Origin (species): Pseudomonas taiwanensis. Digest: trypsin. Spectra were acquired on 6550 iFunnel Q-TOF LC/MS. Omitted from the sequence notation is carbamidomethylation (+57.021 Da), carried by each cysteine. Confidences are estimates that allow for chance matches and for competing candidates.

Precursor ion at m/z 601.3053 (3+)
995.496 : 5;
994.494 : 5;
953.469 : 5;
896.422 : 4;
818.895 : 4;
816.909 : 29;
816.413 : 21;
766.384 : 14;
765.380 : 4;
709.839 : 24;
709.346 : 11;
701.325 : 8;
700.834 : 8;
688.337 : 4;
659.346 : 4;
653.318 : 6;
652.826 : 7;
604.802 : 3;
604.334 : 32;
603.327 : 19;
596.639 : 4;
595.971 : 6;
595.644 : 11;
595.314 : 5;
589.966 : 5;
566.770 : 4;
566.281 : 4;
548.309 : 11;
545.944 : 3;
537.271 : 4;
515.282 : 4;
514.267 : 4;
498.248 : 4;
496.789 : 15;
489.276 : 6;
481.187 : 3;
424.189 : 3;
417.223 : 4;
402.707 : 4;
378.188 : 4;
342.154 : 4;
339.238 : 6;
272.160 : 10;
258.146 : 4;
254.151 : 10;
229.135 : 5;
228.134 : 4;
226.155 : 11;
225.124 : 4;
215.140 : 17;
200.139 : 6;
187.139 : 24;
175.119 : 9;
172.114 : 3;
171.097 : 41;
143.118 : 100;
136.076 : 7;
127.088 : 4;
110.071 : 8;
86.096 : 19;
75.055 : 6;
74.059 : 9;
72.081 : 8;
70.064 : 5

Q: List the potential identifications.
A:
1. GITINTAHVEYNSNIR 99%

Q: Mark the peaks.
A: 175.119 -> y1, 489.276 -> y4, 603.327 -> y5, 766.384 -> y6, 994.494 -> y8, 566.281 -> y9(2+), 709.346 -> y12(2+), 816.413 -> y14(2+), 272.160 -> b3, 700.834 -> b13(2+), 254.151 -> b3-H2O, 143.118 -> a2, 595.314 -> precursor-H2O(3+), 200.139 -> int. IN-CO, 215.140 -> int. IT, 228.134 -> int. IN, 72.081 -> immonium V, 74.059 -> immonium T, 86.096 -> immonium L/I, 110.071 -> immonium H, 136.076 -> immonium Y, 816.909 -> y14(2+) M+1, 995.496 -> y8 M+1

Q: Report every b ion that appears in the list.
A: b3 and b13.

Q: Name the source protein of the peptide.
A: Elongation factor Tu (tuf, A0ABR6VFV8), residues 35 to 50.

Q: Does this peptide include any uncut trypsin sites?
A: The peptide contains none.